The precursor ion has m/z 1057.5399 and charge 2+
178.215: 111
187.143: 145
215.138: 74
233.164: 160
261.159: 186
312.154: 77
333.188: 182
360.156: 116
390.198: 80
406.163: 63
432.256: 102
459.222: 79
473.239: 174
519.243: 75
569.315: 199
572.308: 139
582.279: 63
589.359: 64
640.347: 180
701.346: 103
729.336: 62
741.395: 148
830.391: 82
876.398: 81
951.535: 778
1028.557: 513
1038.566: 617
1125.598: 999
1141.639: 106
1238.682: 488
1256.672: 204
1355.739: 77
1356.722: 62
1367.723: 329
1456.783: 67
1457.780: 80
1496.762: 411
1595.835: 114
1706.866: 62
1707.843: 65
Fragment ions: [(333.19, "y3 +TGR"), (432.26, "y4 +V"), (569.32, "y5 +H"), (640.35, "y6 +A"), (741.40, "y7 +T"), (951.54, "y9 +PL"), (1038.57, "y10 +S"), (1125.60, "y11 +S"), (1238.68, "y12 +L"), (1367.72, "y13 +E"), (1496.76, "y14 +E"), (1595.84, "y15 +V"), (261.16, "b2 +LF"), (390.20, "b3 +E"), (519.24, "b4 +T[Formyl]"), (876.40, "b7 +VEE"), (1706.87, "y16-H2O"), (1707.84, "y16-NH3"), (233.16, "a2"), (187.14, "internal LT-CO"), (215.14, "internal LT")]
Best hit: LFET[Formyl]VEELSSPLTAHVTGR (strong)
Modifications: formylation on T4
Theoretical neutral mass: 2113.0691 Da
Mass error: -1.8 ppm
Share of listed intensity explained: 71%
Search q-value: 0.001
Source protein: Retinoid isomerohydrolase (RPE65, Q16518)
Species: Homo sapiens
Residues the ladder does not order: L1-F2, P11-L12, T17-R19

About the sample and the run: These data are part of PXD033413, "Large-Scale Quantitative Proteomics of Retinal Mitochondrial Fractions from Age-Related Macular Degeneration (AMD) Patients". Sample origin: Homo sapiens. Recorded for this sample: material: retinal pigment epithelium, organelle-enriched fraction; clinical group: early AMD (Minnesota Grading System stage 2). Digested with trypsin. Acquisition instrument: Orbitrap Fusion Lumos.